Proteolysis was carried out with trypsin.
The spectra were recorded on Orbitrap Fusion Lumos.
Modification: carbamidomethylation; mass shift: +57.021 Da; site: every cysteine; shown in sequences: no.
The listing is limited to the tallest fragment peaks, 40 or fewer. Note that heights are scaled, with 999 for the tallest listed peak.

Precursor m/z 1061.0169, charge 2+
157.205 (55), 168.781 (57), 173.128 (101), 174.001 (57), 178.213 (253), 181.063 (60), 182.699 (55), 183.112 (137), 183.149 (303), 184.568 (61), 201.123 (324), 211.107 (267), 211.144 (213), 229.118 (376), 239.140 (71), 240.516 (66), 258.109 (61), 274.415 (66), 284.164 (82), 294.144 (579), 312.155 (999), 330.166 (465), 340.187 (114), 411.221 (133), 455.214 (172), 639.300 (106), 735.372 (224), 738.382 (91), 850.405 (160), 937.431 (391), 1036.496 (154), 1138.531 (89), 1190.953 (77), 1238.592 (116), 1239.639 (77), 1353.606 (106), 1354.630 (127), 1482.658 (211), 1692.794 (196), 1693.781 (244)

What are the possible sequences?
EVTVPLEDTTVSDSLEQMK (confidence 0.99)

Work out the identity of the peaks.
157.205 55 ?
168.781 57 ?
173.128 101 ?
174.001 57 ?
178.213 253 ?
181.063 60 ?
182.699 55 ?
183.112 137 ?
183.149 303 int(PL-CO)
184.568 61 ?
201.123 324 a2
211.107 267 b2-H2O
211.144 213 int(PL)
229.118 376 b2
239.140 71 ?
240.516 66 ?
258.109 61 int(EQ)
274.415 66 ?
284.164 82 ?
294.144 579 ?
312.155 999 b3-H2O
330.166 465 b3
340.187 114 int(PLE)
411.221 133 b4-H2O
455.214 172 int(PLED)
639.300 106 ?
735.372 224 y6
738.382 91 ?
850.405 160 y7
937.431 391 y8
1036.496 154 y9
1138.531 89 ?
1190.953 77 ?
1238.592 116 y11
1239.639 77 ?
1353.606 106 y12
1354.630 127 ?
1482.658 211 y13
1692.794 196 y15
1693.781 244 ?

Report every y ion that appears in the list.
y6, y7, y8, y9, y11, y12, y13 and y15.

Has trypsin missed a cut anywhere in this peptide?
No, none.

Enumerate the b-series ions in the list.
b2 and b3.